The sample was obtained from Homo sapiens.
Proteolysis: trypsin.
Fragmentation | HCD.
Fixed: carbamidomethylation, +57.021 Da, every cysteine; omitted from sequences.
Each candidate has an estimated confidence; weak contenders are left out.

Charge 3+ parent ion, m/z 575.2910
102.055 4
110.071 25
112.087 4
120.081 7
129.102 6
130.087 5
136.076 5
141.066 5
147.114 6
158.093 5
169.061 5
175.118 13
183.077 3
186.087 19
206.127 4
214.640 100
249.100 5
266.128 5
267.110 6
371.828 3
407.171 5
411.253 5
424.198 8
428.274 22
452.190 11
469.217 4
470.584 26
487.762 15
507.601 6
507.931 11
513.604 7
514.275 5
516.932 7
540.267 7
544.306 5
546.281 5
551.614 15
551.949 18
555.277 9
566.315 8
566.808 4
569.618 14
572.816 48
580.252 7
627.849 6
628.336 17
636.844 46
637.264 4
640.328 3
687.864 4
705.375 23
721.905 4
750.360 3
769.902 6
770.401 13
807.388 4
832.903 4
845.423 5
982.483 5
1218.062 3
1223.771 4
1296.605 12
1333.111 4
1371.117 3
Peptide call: ANEHQGIGFLNDPRR
Confidence in the match: confident
Formula: C73H114N26O23 | From protein: Regulator of nonsense transcripts 1 (UPF1, Q92900) | Protein positions: 855-869 | Measured neutral mass: 1722.851 Da | Order not fixed by the main ion series: F9-D12, P13-R14
Fragment assignments:
214.640,y3^2+
572.816,y10^2+
636.844,y11^2+
470.584,y12^3+
110.071,Imm-H
705.375,y12^2+
428.274,y3
186.087,b2
551.949,y14^3+ M+1
628.336,y11-17^2+
487.762,y8^2+
551.614,y14^3+
569.618,p-17^3+
175.118,y1
1296.605,b12
452.190,b4
120.081,Imm-F
580.252,b5
627.849,y11-18^2+
267.110,internal EH
769.902,y13^2+
158.093,a2
411.253,y3-17
249.100,internal EH-18
266.128,internal HQ
169.061,b2-17
544.306,y9^2+
637.264,b6
102.055,Imm-E
112.087,Imm-R-17
206.127,y3-17^2+
807.388,b8
469.217,b9-17^2+
750.360,b7
640.328,y5-17